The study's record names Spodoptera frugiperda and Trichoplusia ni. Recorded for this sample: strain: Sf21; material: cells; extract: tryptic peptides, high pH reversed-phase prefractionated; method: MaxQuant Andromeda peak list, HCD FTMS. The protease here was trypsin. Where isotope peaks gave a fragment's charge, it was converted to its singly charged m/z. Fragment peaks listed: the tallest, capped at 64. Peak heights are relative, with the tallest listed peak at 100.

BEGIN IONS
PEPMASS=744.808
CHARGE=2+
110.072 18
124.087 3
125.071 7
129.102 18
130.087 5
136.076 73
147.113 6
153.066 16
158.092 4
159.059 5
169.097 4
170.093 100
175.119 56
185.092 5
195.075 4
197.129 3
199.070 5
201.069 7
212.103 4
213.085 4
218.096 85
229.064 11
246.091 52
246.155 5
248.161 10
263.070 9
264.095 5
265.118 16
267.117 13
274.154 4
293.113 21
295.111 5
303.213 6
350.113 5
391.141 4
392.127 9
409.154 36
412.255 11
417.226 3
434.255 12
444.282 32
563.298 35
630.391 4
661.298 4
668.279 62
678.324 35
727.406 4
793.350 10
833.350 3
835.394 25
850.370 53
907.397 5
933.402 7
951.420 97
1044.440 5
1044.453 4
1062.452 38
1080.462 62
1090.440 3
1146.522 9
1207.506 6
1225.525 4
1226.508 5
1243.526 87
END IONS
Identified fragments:
  175.12 y1
  303.21 y2
  434.26 y3
  563.30 y4
  678.32 y5
  793.35 y6
  850.37 y7
  951.42 y8
  1080.46 y9
  1243.53 y10
  246.09 b2
  409.15 b3
  158.09 y1-NH3
  417.23 y3-NH3
  661.30 y5-NH3
  833.35 y7-NH3
  933.40 y8-H2O
  1062.45 y9-H2O
  1225.53 y10-H2O
  1226.51 y10-NH3
  229.06 b2-NH3
  391.14 b3-H2O
  392.13 b3-NH3
  218.10 a2
  265.12 int. YE-CO
  267.12 int. MY-CO
  293.11 int. YE
  295.11 int. MY
  136.08 immonium Y
Best match: NMYETGDDEMKR
Estimated probability: 99%
Mods: none
Elemental formula: C59H93N17O24S2
Monoisotopic mass: 1487.6021 Da
Intensity explained: 67%
Backbone bonds with an ion: 10 of 11
From protein: Calcyclin-binding protein (LOC118271747, A0A2H1X061)
Location: 204-215
Species: Spodoptera frugiperda
Precursor neutral mass: 1487.601 Da